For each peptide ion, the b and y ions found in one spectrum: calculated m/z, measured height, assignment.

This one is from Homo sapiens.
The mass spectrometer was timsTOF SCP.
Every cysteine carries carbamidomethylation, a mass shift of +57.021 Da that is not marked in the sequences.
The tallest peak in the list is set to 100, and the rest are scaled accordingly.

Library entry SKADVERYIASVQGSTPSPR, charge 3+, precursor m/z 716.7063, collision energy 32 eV
(216.1343 | 36) [b2]
(272.1717 | 74) [y2]
(287.1714 | 21) [b3]
(359.2037 | 41) [y3]
(402.1983 | 15) [b4]
(415.2118 | 70) [y8²⁺]
(456.2565 | 58) [y4]
(464.7460 | 31) [y9²⁺]
(475.2405 | 34) [b8²⁺]
(501.2667 | 34) [b5]
(508.2620 | 44) [y10²⁺]
(531.7825 | 49) [b9²⁺]
(557.3042 | 24) [y5]
(567.3011 | 69) [b10²⁺]
(610.8171 | 47) [b11²⁺]
(630.3093 | 28) [b6]
(644.3362 | 31) [y6]
(660.3513 | 35) [b12²⁺]
(701.3577 | 100) [y7]
(724.3806 | 45) [b13²⁺]
(752.8914 | 31) [b14²⁺]
(796.4073 | 15) [b15²⁺]
(824.4261 | 25) [y15²⁺]
(829.4163 | 45) [y8]
(846.9312 | 35) [b16²⁺]
(873.9603 | 20) [y16²⁺]
(928.4847 | 34) [y9]
(931.4738 | 35) [y17²⁺]
(966.9923 | 61) [y18²⁺]
(987.5000 | 18) [b19²⁺]
(1015.5167 | 34) [y10]
(1062.5579 | 11) [b9]
(1086.5538 | 26) [y11]
(1133.5950 | 5) [b10]
(1220.6270 | 7) [b11]
(1319.6954 | 11) [b12]

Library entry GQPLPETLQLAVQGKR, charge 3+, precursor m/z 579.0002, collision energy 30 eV
(283.1401 | 33) [b3]
(360.2354 | 39) [y3]
(386.2454 | 56) [y7²⁺]
(488.2939 | 30) [y4]
(493.2769 | 44) [b5]
(506.8167 | 37) [y9²⁺]
(557.3406 | 43) [y10²⁺]
(587.3624 | 40) [y5]
(621.8619 | 22) [y11²⁺]
(658.3995 | 53) [y6]
(670.3882 | 100) [y12²⁺]
(723.3672 | 23) [b7]
(726.9303 | 20) [y13²⁺]
(771.4835 | 41) [y7]
(775.4567 | 44) [y14²⁺]
(836.4512 | 57) [b8]
(899.5421 | 12) [y8]
(1012.6262 | 25) [y9]

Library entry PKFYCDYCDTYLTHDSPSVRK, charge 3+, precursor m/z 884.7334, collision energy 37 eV
(226.1550 | 60) [b2]
(373.2234 | 63) [b3]
(402.2823 | 36) [y3]
(463.2462 | 53) [y8²⁺]
(489.3144 | 20) [y4]
(513.7700 | 33) [y9²⁺]
(536.2867 | 96) [b4]
(570.3120 | 48) [y10²⁺]
(586.3671 | 32) [y5]
(673.3992 | 53) [y6]
(696.3174 | 41) [b5]
(702.3675 | 99) [y12²⁺]
(788.4261 | 40) [y7]
(811.3444 | 28) [b6]
(839.8963 | 84) [y14²⁺]
(925.4850 | 29) [y8]
(978.9415 | 85) [y16²⁺]
(1026.5327 | 90) [y9]
(1058.9568 | 57) [y17²⁺]
(1140.4884 | 100) [y18²⁺]
(1214.0226 | 53) [y19²⁺]